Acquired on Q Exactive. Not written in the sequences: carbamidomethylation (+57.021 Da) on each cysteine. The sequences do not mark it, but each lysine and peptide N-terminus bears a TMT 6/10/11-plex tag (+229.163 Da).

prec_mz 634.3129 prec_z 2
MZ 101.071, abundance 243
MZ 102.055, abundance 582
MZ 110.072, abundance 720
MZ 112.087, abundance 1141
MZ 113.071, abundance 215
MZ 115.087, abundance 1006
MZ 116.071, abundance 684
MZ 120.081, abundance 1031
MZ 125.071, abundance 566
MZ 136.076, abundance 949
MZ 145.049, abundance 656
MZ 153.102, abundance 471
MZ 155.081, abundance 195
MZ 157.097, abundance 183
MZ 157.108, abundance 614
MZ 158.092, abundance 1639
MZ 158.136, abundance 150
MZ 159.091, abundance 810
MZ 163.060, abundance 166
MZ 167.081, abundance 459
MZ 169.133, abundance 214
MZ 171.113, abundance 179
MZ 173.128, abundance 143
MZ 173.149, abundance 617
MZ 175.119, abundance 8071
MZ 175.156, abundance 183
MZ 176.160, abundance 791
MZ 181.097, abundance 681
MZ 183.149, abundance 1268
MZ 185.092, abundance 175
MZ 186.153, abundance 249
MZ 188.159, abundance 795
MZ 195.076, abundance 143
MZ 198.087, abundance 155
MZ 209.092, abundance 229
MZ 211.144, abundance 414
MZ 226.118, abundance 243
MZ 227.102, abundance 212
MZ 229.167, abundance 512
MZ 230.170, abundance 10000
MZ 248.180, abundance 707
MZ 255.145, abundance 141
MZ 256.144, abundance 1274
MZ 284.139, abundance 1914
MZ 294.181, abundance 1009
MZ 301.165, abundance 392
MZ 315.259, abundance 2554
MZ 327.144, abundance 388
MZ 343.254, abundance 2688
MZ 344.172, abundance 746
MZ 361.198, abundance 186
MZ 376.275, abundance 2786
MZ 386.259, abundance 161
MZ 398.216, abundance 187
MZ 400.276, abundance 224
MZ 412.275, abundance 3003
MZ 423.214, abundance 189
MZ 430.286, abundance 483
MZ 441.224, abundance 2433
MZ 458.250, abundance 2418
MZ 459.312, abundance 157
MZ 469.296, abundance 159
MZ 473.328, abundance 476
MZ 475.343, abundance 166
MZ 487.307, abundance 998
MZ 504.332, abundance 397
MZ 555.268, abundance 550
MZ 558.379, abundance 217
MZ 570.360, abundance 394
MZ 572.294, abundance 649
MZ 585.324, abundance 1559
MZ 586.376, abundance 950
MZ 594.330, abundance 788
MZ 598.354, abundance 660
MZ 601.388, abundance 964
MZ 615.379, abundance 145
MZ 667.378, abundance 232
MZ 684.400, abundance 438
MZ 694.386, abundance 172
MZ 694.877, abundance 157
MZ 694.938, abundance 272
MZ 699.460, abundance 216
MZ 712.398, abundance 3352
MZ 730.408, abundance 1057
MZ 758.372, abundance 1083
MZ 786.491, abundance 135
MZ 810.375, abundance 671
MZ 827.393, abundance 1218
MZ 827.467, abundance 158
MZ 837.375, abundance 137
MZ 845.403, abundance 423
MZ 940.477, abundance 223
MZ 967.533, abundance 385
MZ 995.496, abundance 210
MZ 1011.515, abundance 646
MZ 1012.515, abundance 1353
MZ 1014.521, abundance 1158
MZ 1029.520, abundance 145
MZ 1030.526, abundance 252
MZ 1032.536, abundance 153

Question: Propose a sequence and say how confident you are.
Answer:
1. IS[Phospho]WNPWR (confidence 99%)

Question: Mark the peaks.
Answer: 112.087 is imm(R-NH3) | 157.108 is y1-H2O | 158.092 is y1-NH3 | 159.091 is imm(W) | 175.119 is y1 | 230.170 is intact tag | 256.144 is int. PW-CO | 284.139 is int. PW | 315.259 is a1 | 343.254 is b1 | 344.172 is y2-NH3 | 361.198 is y2 | 412.275 is b2-H3PO4 | 441.224 is y3-NH3 | 458.250 is y3 | 555.268 is y4-NH3 | 572.294 is y4 | 585.324 is prec-H3PO4^2+ | 598.354 is b3-H3PO4 | 712.398 is b4-H3PO4 | 758.372 is y5 | 810.375 is b4 | 827.393 is y6-H3PO4

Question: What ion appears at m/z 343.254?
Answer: m/z 343.254 is labelled b1, which refers to the first residue (I), charge 1+.

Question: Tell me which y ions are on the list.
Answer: y1, y2, y3, y4 and y5.